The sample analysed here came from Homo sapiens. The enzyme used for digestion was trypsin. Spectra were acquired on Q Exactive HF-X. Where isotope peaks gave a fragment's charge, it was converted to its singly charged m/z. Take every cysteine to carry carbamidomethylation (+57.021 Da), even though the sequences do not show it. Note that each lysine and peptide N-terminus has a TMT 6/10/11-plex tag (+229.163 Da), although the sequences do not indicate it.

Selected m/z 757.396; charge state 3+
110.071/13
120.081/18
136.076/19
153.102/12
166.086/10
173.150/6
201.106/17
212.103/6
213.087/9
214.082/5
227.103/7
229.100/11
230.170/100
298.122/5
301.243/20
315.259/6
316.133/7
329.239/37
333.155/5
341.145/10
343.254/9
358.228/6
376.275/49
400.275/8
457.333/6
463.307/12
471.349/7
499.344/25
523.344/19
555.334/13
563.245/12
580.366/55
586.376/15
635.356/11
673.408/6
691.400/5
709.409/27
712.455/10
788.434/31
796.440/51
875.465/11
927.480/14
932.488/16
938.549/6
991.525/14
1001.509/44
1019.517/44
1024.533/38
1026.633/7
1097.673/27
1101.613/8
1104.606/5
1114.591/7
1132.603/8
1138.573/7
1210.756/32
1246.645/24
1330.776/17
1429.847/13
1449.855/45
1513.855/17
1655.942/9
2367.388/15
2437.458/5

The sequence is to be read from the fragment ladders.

The precursor, m/z 757.396 with charge state 3+, has neutral mass 2269.166 Da.

y series | from C-terminus | start H2O + H+ (19.018):
y1 376.275: +357.257 = K(+229.16)
y2 523.344: +147.069 = F
y3 580.366: +57.022 = G
y4 709.409: +129.043 = E
y5 796.440: +87.031 = S
y6 927.480: +131.040 = M
y7 1024.533: +97.053 = P
y8 1138.573: +114.040 = N
Mass difference, last y ion to MH+: 1131.60 = residues not identified by this step

Take a proton (1.007) as the start and read the b series from the N-terminus:
b1 343.254: +342.247 = L/I with the terminal +229.16
b2 400.275: +57.021 = G
b3 499.344: +99.069 = V
b4 586.376: +87.032 = S
b5 673.408: +87.032 = S
b6 788.434: +115.026 = D
b7 875.465: +87.031 = S
b8 932.488: +57.023 = G
b9 1019.517: +87.029 = S
b10 1132.603: +113.086 = L/I
b11 1246.645: +114.042 = N

The peptide assignment is IGVSSDSGSINPMSEGFK, for which the calculated mass is 2269.167 Da. Telling L from I takes more than these masses.

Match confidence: 0.99
Annotated peaks:
  376.275 y1
  523.344 y2
  580.366 y3
  709.409 y4
  796.440 y5
  927.480 y6
  1024.533 y7
  1138.573 y8
  343.254 b1
  400.275 b2
  499.344 b3
  586.376 b4
  673.408 b5
  788.434 b6
  875.465 b7
  932.488 b8
  1019.517 b9
  1132.603 b10
  1246.645 b11
  691.400 y4-H2O
  1001.509 b9-H2O
  1114.591 b10-H2O
  315.259 a1
  471.349 a3
  991.525 a9
  1104.606 a10
  201.106 int(PM-CO)
  212.103 int(NP)
  229.100 int(PM)
  298.122 int(PMS-H2O)
  316.133 int(PMS)
  120.081 Imm-F
  230.170 tag ion